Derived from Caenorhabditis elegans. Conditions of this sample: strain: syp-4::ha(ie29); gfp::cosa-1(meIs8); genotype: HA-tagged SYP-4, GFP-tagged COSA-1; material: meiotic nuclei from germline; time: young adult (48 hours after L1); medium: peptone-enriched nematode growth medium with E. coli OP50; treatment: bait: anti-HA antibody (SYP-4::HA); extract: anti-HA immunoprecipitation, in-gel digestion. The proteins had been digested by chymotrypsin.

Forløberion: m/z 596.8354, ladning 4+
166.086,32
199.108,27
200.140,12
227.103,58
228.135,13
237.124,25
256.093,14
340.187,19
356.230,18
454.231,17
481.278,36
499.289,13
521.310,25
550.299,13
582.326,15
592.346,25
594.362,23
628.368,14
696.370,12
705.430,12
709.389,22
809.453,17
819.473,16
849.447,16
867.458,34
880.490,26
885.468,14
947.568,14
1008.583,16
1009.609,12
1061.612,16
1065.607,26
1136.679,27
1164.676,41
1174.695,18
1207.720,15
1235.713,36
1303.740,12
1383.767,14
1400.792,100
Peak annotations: 166.086 y1 | 199.108 internal-PE-CO | 200.140 internal-AK | 227.103 internal-PE | 228.135 internal-LN | 237.124 y2 | 340.187 internal-PEL | 356.230 internal-LNK | 454.231 internal-PELN | 481.278 b4-H2O | 499.289 b4 | 521.310 y5 | 582.326 internal-PELNK | 592.346 y6 | 594.362 b5-H2O | 696.370 internal-PELNKN | 705.430 y7 | 709.389 b6-H2O | 819.473 y8 | 867.458 b8-H2O | 885.468 b8 | 947.568 y9 | 1061.612 y10 | 1065.607 b20-H2O++ | 1174.695 y11 | 1303.740 y12 | 1383.767 y13-NH3 | 1400.792 y13
Likeliest peptide: EQKLIDASVPELNKNIAKGVAF 99%
Modified residues: none | Theoretical neutral mass: 2383.3111 Da | Protein match: Malate dehydrogenase, mitochondrial (mdh-2, O02640) | Species: Caenorhabditis elegans